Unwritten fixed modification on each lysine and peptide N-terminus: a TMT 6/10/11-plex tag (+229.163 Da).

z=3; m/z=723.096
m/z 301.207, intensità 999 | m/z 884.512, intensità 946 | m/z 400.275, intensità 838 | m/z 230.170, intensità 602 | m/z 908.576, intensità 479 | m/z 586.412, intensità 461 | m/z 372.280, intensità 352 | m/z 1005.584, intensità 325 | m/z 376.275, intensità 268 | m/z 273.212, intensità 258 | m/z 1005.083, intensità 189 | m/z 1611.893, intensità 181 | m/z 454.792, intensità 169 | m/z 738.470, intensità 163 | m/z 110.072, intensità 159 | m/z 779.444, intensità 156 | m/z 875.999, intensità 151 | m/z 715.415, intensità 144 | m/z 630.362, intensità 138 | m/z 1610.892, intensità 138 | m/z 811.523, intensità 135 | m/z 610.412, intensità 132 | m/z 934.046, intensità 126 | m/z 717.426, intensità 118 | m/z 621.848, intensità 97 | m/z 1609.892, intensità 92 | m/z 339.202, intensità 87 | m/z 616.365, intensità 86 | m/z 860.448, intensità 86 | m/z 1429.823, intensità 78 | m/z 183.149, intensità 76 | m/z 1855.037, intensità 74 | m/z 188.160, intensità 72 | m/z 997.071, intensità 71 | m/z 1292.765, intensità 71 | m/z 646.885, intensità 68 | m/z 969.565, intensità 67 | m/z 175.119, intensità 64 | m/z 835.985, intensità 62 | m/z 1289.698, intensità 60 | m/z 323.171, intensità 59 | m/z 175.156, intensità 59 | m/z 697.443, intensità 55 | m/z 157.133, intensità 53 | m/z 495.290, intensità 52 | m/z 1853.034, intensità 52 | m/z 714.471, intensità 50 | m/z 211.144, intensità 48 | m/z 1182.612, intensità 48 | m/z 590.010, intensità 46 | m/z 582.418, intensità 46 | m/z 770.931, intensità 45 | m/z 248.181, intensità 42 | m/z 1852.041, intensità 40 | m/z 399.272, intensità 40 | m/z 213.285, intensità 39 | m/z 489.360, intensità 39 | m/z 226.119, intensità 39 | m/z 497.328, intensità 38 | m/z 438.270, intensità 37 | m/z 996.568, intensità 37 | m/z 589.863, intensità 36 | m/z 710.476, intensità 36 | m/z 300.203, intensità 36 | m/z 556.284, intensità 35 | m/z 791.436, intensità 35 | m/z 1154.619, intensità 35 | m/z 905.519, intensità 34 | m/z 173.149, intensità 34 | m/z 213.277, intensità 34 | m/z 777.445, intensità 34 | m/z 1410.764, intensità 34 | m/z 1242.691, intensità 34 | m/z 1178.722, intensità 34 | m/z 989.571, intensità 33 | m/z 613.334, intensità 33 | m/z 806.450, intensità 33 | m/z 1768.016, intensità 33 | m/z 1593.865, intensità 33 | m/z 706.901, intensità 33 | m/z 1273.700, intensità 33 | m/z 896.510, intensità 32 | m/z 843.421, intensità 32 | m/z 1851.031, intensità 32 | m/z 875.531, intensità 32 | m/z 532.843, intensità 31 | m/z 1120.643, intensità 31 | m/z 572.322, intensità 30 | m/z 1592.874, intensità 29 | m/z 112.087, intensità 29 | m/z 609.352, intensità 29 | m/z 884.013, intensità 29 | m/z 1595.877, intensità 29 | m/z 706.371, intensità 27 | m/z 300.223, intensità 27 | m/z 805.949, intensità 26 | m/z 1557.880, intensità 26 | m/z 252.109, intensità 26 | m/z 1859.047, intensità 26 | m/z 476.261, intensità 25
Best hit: AVPIQHNNRPPQPLK
Confidence in the match: 99%
PTMs: only the fixed ones
Chemical formula: C92[13C]8H165N27[15N]2O24
Calculated monoisotopic mass: 2166.2791 Da
Source protein: Carbonic anhydrase 1 (CA1, P00917)
Location: 239-253
Species: Equus caballus
Fragment annotation:
mz,ion
110.07,immonium H
112.09,immonium R-NH3
183.15,int. PI-CO
211.14,int. PI
226.12,int. PQ
230.17,whole tag
252.11,int. HN
273.21,a1
301.21,b1
323.17,int. PPQ
339.20,int. PIQ
372.28,a2
376.28,y1
400.28,b2
438.27,b6^2
454.79,y6^2
476.26,int. PIQH
489.36,y2
495.29,b7^2
497.33,b3
532.84,y7^2
582.42,a4
586.41,y3
589.86,y8^2
590.01,y13^3
610.41,b4
621.85,b9-NH3^2
630.36,b9^2
646.89,y9^2
697.44,y4-NH3
706.90,y10-NH3^2
710.48,a5
714.47,y4
715.42,y10^2
717.43,precursor-NH3^3
738.47,b5
770.93,y11-NH3^2
779.44,y11^2
791.44,b12^2
811.52,y5
835.99,y12^2
875.53,b6
876.00,y13-NH3^2
884.51,y13^2
896.51,b14^2
908.58,y6
934.05,y14^2
989.57,b7
1178.72,y8
1242.69,b9-NH3
1292.77,y9
1429.82,y10
1557.88,y11
1768.02,y13

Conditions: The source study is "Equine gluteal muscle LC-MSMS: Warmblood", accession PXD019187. The biological source of the sample is Equus caballus. Sample conditions: strain: Warmblood; material: gluteus medius muscle; mixed groups: myofibrillar myopathy and control horses in one TMT10 set; extract: RIPA buffer protein extract, tryptic peptides. The digesting enzyme was trypsin. The measurements were made on Q Exactive HF.